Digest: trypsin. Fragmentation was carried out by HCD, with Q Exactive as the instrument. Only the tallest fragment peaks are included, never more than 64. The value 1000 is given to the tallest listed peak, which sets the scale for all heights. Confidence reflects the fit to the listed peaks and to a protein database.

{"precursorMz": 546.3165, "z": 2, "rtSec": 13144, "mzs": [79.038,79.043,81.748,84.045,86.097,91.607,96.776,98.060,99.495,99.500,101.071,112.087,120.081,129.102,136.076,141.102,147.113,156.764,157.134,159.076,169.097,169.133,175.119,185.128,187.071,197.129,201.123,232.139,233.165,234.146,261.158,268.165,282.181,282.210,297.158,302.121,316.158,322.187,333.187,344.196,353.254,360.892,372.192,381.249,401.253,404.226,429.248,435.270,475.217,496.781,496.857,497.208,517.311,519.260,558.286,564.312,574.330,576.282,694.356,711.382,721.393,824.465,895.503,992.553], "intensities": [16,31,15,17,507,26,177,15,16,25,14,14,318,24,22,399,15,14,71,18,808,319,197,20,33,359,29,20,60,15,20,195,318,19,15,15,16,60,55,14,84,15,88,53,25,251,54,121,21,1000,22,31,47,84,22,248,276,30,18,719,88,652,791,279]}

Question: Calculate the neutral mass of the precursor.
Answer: With 1.00728 as the proton mass, (m/z − 1.00728) × 2 = 1090.618 Da.

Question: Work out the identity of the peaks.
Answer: 84.045 is E-H2O immonium, 86.097 is L/I immonium, 112.087 is R-NH3 immonium, 120.081 is F immonium, 141.102 is internal PA-CO, 157.134 is internal AL-CO, 169.097 is internal PA, 169.133 is a2, 175.119 is y1, 185.128 is internal AL, 197.129 is b2, 233.165 is internal LF-CO, 261.158 is internal LF, 268.165 is b3, 282.181 is internal PAL, 322.187 is y2, 353.254 is a4, 381.249 is b4, 404.226 is y6-NH3^2+, 429.248 is internal PALF, 435.270 is y3, 496.781 is y8^2+, 558.286 is internal PALFE, 564.312 is y4, 694.356 is y5-NH3, 711.382 is y5, 824.465 is y6, 895.503 is y7, 992.553 is y8

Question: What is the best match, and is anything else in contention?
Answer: VPALFELFR, almost certain

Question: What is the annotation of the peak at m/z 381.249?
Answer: m/z 381.249 is assigned as b4, that is, the first 4 residues (VPAL), charge 1+.